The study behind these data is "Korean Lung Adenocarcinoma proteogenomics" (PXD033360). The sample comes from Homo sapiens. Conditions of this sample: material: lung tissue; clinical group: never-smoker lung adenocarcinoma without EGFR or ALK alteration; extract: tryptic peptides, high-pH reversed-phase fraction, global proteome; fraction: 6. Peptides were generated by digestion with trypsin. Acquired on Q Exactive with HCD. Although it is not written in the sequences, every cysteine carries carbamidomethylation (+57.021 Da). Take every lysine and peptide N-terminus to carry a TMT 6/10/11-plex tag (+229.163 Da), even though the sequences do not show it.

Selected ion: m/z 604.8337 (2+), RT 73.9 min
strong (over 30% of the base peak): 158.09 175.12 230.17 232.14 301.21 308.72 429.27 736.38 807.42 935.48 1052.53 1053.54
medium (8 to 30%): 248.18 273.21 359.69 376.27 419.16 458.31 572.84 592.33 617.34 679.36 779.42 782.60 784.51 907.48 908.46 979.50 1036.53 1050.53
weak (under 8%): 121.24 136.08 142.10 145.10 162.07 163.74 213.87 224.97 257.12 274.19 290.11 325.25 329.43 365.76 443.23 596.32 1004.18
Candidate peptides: {"AQYSGAQVR": 0.99}
Monoisotopic mass: 1207.6512 Da
Mass error: +1.3 ppm
Backbone bonds with an ion: 8 of 8
Stretches of unproven order: none
Explained peaks:
- 136.08: immonium Y
- 158.09: y1-NH3
- 175.12: y1
- 230.17: cleaved tag
- 257.12: internal GAQ
- 273.21: a1
- 274.19: y2
- 301.21: b1
- 429.27: b2
- 592.33: b3
- 596.32: precursor-NH3^2
- 617.34: y6
- 679.36: b4
- 736.38: b5
- 779.42: a6
- 807.42: b6
- 908.46: y8
- 935.48: b7